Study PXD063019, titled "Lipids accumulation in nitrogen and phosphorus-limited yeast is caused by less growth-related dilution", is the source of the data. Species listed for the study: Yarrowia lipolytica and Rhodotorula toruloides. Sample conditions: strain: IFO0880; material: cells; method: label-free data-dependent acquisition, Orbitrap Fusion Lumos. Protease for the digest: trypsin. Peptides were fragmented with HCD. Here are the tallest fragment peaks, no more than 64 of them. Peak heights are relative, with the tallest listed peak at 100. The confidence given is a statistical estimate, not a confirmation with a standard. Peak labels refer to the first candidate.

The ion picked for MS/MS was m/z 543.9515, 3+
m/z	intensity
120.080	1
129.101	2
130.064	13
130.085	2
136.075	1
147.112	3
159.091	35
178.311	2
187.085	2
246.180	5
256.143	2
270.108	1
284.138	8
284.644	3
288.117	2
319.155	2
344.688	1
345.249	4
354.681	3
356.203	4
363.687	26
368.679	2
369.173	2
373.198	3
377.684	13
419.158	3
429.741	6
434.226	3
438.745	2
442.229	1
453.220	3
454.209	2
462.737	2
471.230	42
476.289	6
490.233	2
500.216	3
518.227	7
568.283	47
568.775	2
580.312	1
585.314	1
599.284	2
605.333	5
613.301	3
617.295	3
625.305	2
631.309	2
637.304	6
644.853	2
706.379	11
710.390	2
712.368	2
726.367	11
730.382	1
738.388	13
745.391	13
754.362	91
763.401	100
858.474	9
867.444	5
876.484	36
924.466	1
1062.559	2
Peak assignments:
y1: 147.112
y2: 246.180
y3: 345.249
y4: 476.289
y5: 605.333
y6: 706.379
y7: 763.401
y8: 876.484
y8++: 438.745
y9: 1062.559
y10++: 580.312
b3: 356.203
b4: 471.230
b5: 568.283
b5++: 284.644
b6: 754.362
b6++: 377.684
b7: 867.444
b7++: 434.226
b8: 924.466
b8++: 462.737
y1-H2O: 129.101
y1-NH3: 130.085
y6-H2O++: 344.688
y7-H2O: 745.391
y7-H2O++: 373.198
y8-H2O: 858.474
y8-H2O++: 429.741
b4-H2O: 453.220
b6-H2O++: 368.679
b6-NH3++: 369.173
b10-H2O++: 568.775
a6: 726.367
int. PW-CO: 256.143
int. GTE-H2O: 270.108
int. PW: 284.138
int. GTE: 288.117
int. GTEM: 419.158
imm. W: 159.091
Candidate: RAQDPWLGTEMVVK
ID confidence: 0.99
Modifications: none; Elemental formula: C72H116N20O21S; Intensity explained: 82%; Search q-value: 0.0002; Measured neutral mass: 1628.833 Da